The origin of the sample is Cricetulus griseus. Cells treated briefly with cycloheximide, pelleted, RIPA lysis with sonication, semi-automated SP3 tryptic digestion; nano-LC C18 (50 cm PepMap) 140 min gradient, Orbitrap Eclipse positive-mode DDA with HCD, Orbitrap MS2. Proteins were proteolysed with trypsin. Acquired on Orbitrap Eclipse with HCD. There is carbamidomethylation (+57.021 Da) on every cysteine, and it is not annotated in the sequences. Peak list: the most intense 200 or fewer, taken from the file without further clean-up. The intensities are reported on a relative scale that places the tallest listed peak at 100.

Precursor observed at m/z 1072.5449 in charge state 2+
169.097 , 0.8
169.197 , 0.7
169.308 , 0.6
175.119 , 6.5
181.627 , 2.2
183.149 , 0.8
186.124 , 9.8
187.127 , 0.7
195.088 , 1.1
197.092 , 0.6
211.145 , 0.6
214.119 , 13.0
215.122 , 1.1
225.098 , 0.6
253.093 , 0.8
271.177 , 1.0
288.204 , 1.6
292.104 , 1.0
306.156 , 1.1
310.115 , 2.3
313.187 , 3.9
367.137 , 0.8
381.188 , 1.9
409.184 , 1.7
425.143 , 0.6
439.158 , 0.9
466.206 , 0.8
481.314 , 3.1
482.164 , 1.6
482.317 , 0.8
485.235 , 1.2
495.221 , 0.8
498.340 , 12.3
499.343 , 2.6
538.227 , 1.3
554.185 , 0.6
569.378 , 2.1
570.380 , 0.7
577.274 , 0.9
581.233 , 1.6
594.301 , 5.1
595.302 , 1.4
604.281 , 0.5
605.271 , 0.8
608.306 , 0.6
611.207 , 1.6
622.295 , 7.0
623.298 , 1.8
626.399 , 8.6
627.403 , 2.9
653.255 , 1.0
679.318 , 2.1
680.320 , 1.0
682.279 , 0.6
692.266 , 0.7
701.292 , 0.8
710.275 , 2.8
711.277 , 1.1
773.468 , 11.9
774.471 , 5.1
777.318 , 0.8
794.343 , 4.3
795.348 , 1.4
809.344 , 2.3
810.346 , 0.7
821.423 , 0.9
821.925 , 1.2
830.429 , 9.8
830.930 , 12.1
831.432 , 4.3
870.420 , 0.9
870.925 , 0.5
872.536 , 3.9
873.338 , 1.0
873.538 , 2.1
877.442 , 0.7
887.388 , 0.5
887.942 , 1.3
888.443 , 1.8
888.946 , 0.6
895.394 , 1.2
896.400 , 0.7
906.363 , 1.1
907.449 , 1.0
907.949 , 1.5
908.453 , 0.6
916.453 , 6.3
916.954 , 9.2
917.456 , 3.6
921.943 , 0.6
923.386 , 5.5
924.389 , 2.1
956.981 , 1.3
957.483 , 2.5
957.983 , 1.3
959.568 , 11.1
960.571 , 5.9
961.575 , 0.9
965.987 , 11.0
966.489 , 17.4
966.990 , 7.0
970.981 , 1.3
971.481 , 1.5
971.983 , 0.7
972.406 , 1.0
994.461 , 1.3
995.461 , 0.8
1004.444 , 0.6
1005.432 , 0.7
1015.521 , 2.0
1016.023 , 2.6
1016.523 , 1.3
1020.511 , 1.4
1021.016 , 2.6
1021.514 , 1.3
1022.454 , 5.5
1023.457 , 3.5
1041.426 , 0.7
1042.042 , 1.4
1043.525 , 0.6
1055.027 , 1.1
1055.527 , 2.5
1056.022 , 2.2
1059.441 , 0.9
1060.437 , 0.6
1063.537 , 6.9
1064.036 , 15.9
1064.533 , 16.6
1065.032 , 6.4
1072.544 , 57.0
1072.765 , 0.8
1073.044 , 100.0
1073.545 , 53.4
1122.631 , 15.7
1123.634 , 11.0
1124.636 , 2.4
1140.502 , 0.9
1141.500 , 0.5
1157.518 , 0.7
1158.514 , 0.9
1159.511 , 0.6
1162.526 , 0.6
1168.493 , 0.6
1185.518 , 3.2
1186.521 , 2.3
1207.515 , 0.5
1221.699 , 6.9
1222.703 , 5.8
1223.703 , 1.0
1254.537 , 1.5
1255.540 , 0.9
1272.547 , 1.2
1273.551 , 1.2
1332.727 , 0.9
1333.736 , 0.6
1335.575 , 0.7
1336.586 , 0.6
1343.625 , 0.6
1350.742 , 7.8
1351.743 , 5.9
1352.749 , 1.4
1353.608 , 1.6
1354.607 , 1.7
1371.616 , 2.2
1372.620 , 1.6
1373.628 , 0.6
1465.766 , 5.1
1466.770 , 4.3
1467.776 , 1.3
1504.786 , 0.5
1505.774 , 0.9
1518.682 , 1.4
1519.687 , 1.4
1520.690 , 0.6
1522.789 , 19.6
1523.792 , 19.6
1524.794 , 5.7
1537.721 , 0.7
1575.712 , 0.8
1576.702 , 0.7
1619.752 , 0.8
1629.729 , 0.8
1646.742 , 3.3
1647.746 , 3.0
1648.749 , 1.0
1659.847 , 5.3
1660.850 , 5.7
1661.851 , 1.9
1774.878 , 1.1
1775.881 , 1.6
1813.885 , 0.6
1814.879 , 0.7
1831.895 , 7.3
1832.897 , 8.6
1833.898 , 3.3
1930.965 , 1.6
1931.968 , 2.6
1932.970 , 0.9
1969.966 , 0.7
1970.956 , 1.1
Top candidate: NVVGDHGDEVYSVFGAPILR
Posterior probability: 0.99
Modified residues: none; Monoisotopic mass: 2143.0698 Da; Cleavages seen: 18 of 19; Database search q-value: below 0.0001; Neutral mass: 2143.075 Da; Order taken from the database: P17-I18
Peak annotations:
169.097 → int. AP
175.119 → y1
183.149 → int. PI-CO
186.124 → a2
187.127 → a2+i
195.088 → int. HG
197.092 → b2-NH3
211.145 → int. PI
214.119 → b2
215.122 → b2+i
225.098 → int. DH-CO
253.093 → int. DH
271.177 → y2-NH3
288.204 → y2
310.115 → int. GDH
313.187 → b3
367.137 → int. GDHG
409.184 → int. VGDH
425.143 → int. DHGD
439.158 → int. HGDE
481.314 → y4-NH3
482.317 → y4-NH3+i
485.235 → b5
498.340 → y4
499.343 → y4+i
569.378 → y5
570.380 → y5+i
594.301 → a6
595.302 → a6+i
604.281 → b6-H2O
605.271 → b6-NH3
622.295 → b6
623.298 → b6+i
626.399 → y6
627.403 → y6+i
679.318 → b7
680.320 → b7+i
773.468 → y7
774.471 → y7+i
777.318 → b8-NH3
794.343 → b8
795.348 → b8+i
821.423 → y15-H2O(2+)
821.925 → y15-H2O(2+)+i
830.429 → y15(2+)
830.930 → y15(2+)+i
831.432 → y15(2+)+2i
872.536 → y8
873.538 → y8+i
887.942 → y16(2+)
888.443 → y16(2+)+i
888.946 → y16(2+)+2i
895.394 → a9
896.400 → a9+i
906.363 → b9-NH3
907.449 → y17-H2O(2+)
907.949 → y17-H2O(2+)+i
908.453 → y17-H2O(2+)+2i
916.453 → y17(2+)
916.954 → y17(2+)+i
917.456 → y17(2+)+2i
923.386 → b9
924.389 → b9+i
956.981 → y18-H2O(2+)
957.483 → y18-H2O(2+)+i
957.983 → y18-H2O(2+)+2i
959.568 → y9
960.571 → y9+i
961.575 → y9+2i
965.987 → y18(2+)
966.489 → y18(2+)+i
966.990 → y18(2+)+2i
994.461 → a10
995.461 → a10+i
1004.444 → b10-H2O
1005.432 → b10-NH3
1015.521 → y19(2+)
1016.023 → y19(2+)+i
1016.523 → y19(2+)+2i
1022.454 → b10
1023.457 → b10+i
1063.537 → precursor-H2O(2+)
1064.036 → precursor-NH3(2+)
1064.533 → precursor-NH3(2+)+i
1065.032 → precursor-NH3(2+)+2i
1072.544 → precursor(2+)
1073.044 → precursor(2+)+i
1073.545 → precursor(2+)+2i
1122.631 → y10
1123.634 → y10+i
1124.636 → y10+2i
1157.518 → a11
1158.514 → a11+i
1159.511 → a11+2i
1168.493 → b11-NH3
1185.518 → b11
1186.521 → b11+i
1221.699 → y11
1222.703 → y11+i
1223.703 → y11+2i
1254.537 → b12-H2O
1255.540 → b12-H2O+i
1272.547 → b12
1273.551 → b12+i
1332.727 → y12-H2O
1333.736 → y12-H2O+i
1343.625 → a13
1350.742 → y12
1351.743 → y12+i
1352.749 → y12+2i
1353.608 → b13-H2O
1354.607 → b13-H2O+i
1371.616 → b13
1372.620 → b13+i
1373.628 → b13+2i
1465.766 → y13
1466.770 → y13+i
1467.776 → y13+2i
1504.786 → y14-H2O
1505.774 → y14-NH3
1518.682 → b14
1519.687 → b14+i
1520.690 → b14+2i
1522.789 → y14
1523.792 → y14+i
1524.794 → y14+2i
1575.712 → b15
1576.702 → b15+i
1629.729 → b16-NH3
1646.742 → b16
1647.746 → b16+i
1648.749 → b16+2i
1659.847 → y15
1660.850 → y15+i
1661.851 → y15+2i
1774.878 → y16
1775.881 → y16+i
1813.885 → y17-H2O
1814.879 → y17-NH3
1831.895 → y17
1832.897 → y17+i
1833.898 → y17+2i
1930.965 → y18
1931.968 → y18+i
1932.970 → y18+2i
1969.966 → b19
1970.956 → b19+i